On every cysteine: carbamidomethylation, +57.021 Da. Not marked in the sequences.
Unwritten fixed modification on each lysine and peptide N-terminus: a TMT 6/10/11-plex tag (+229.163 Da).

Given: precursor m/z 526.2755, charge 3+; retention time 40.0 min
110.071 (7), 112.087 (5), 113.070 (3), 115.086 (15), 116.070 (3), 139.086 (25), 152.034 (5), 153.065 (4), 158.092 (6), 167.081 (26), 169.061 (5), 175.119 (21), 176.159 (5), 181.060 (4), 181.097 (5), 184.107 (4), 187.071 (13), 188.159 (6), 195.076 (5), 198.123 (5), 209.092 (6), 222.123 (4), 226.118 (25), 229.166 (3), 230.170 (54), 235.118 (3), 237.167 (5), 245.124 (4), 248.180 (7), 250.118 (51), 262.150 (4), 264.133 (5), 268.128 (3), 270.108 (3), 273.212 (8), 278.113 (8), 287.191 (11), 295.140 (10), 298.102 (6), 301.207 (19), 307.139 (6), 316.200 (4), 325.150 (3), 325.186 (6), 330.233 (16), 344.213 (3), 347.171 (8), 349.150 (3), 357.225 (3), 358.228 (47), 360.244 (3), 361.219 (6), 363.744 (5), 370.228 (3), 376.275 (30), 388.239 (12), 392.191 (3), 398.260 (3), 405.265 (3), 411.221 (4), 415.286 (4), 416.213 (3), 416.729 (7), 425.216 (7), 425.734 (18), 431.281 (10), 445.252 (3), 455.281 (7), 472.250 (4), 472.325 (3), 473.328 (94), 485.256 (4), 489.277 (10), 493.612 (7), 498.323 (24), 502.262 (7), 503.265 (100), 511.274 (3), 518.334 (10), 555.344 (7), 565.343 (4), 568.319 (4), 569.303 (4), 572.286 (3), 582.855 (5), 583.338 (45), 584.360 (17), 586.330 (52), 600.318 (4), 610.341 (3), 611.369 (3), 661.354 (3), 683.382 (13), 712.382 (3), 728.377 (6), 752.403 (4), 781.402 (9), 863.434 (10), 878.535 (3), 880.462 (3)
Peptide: GAPAGES(ph)PQPK
Confidence: 99%
Other contenders: none found
PTMs: phosphorylation on S7; Molecular formula: C60[13C]8H112N15[15N]2O23P; Cleavages seen: 7 of 10; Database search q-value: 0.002; Protein's organism: Homo sapiens; Observed mass: 1575.805 Da; Peptide ends: one end was not made by the enzyme
Labelled peaks: [(376.275, "y_1"), (473.328, "y_2"), (237.167, "y_2 2+"), (287.191, "b_1"), (358.228, "b_2"), (455.281, "b_3"), (583.338, "b_5"), (712.382, "b_6"), (584.360, "y_3-NH3"), (781.402, "b_7-H3PO4"), (330.233, "a_2"), (555.344, "a_5"), (493.612, "prec-H3PO4 3+"), (226.118, "int. PAG"), (230.170, "cleaved tag")]

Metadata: Sample: Homo sapiens. The sample: strain: KKU-100; material: biliary tract cancer cells; extract: IMAC phosphopeptide enrichment. The peptides result from digestion with trypsin. Tandem mass spectra were obtained on Q Exactive.